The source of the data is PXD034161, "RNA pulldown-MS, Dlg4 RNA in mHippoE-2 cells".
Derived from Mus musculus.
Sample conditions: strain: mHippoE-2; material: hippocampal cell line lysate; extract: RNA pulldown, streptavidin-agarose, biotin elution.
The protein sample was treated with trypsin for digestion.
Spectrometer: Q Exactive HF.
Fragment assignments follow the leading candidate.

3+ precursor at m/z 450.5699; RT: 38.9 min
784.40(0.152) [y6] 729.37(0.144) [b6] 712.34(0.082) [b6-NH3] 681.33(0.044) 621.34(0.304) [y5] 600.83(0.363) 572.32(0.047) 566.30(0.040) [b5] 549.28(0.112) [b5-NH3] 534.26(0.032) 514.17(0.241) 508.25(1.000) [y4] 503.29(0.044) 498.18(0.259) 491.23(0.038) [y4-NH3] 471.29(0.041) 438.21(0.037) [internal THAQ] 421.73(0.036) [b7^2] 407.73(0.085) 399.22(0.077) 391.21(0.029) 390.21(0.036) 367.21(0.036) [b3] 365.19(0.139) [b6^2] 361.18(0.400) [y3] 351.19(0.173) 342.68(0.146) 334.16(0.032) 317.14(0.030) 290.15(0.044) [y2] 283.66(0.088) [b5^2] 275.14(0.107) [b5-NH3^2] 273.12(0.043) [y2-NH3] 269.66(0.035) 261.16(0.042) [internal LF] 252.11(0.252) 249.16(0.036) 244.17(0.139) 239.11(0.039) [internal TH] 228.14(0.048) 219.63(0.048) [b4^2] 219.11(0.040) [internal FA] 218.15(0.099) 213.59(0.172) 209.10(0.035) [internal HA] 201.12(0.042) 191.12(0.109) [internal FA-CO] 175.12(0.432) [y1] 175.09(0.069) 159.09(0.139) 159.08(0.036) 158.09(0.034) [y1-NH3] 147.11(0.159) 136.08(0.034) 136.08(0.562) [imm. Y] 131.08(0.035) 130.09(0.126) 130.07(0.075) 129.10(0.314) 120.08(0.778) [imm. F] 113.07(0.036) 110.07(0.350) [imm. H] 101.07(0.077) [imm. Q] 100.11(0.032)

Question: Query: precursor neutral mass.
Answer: Applying (m/z − 1.00728) × 3 yields 1348.688 Da.

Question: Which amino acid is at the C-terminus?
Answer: Arginine (R)

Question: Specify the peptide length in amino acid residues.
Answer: 11 residues long.

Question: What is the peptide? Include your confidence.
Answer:
  KTHAQYLFADR | 0.99

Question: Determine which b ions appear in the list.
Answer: b3, b4, b5, b6 and b7.

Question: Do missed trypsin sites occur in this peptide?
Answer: Uncut after K1; total 1.

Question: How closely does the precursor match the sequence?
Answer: The mass error is -0.7 ppm, as the calculated m/z is 450.5702.

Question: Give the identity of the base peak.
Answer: It is y4 at m/z 508.25: the last 4 residues (FADR), charge 1+.